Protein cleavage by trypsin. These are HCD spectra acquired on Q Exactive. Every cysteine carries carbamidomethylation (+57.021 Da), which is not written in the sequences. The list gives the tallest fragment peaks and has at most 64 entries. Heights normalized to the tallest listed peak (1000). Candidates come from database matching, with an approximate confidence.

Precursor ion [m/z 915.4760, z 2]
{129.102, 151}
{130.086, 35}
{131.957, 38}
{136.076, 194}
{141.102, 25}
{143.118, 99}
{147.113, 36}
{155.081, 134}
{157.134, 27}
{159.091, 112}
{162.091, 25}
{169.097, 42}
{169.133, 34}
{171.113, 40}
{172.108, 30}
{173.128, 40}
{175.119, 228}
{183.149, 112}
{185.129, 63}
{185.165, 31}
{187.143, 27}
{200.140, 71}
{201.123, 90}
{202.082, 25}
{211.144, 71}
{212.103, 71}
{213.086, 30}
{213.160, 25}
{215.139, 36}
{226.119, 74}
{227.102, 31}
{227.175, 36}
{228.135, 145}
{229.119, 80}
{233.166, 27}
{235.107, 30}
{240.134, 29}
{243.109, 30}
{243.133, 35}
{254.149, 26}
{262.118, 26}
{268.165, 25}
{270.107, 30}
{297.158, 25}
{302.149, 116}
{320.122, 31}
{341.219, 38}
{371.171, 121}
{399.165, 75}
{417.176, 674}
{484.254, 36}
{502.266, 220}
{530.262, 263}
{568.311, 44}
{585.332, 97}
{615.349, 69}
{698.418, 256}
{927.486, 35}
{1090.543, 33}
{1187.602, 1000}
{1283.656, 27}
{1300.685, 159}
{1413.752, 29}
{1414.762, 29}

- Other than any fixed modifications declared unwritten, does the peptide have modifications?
  No, there is none to report.

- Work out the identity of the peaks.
  175.12 y1 +R; 585.33 y5; 698.42 y6 +L; 927.49 y8 +ND; 1090.54 y9 +Y; 1187.60 y10 +P; 1300.69 y11 +I; 155.08 b2 +PG; 302.15 b3 +F; 417.18 b4 +D; 530.26 b5 +I; 568.31 y5-17; 1283.66 y11-17; 399.17 b4-18; 502.27 a5; 141.10 internal-PA-28; 157.13 internal-AL-28; 169.10 internal-PA; 183.15 internal-IP-28; 185.13 internal-AL; 201.12 internal-DI-28; 211.14 internal-IP; 215.14 internal-LE-28; 227.18 internal-II; 229.12 internal-DI; 243.13 internal-LE; 320.12 internal-GFD; 136.08 imm. Y

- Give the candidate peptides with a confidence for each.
  1. PGFDIIPYNDLPALER (confidence 99%)